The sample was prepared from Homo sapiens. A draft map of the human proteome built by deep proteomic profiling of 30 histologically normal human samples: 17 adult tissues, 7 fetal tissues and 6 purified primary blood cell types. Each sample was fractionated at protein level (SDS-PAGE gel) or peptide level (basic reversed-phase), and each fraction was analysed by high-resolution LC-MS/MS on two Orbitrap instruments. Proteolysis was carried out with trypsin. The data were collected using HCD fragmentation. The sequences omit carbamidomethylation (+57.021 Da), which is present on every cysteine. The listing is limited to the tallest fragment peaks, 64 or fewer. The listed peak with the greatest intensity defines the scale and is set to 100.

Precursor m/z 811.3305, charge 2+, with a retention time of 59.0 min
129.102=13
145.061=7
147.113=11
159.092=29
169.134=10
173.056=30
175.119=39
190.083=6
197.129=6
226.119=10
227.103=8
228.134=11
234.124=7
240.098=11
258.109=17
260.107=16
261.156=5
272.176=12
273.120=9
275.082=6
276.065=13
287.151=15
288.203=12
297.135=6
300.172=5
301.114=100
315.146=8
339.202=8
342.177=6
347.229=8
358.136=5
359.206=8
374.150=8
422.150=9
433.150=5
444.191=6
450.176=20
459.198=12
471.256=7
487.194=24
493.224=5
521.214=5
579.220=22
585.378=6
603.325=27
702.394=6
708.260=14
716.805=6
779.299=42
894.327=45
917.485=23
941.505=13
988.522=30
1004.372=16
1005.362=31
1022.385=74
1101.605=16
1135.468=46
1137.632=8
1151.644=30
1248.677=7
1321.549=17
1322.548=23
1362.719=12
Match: (+43.01)-EQWIQDAEECDR
P(correct): 99%
Modified residues: carbamylation on the N-terminus; Chemical formula: C65H96N20O27S; Theoretical neutral mass: 1620.6474 Da; Bonds covered: 10 of 11; From protein: Pre-mRNA-processing factor 6 (PRPF6, O94906); Location: 504-515; Observed mass: 1620.646 Da
Assigned peaks: b2+ 301.114; y8+ 1022.385; y9+ 1135.468; y7+ 894.327; y6+ 779.299; y1+ 175.119; y8-NH3+ 1005.362; b1+ 173.056; imm W 159.092; b3+ 487.194; y10+ isotope 1322.548; y4+ 579.220; y3+ 450.176; y10+ 1321.549; y8-H2O+ 1004.372; internal QW-CO 287.151; y5+ 708.260; internal CD 276.065; a3+ 459.198; internal WI-CO 272.176; a2+ 273.120; internal QW 315.146; a1+ 145.061; y3-NH3+ 433.150; internal WI 300.172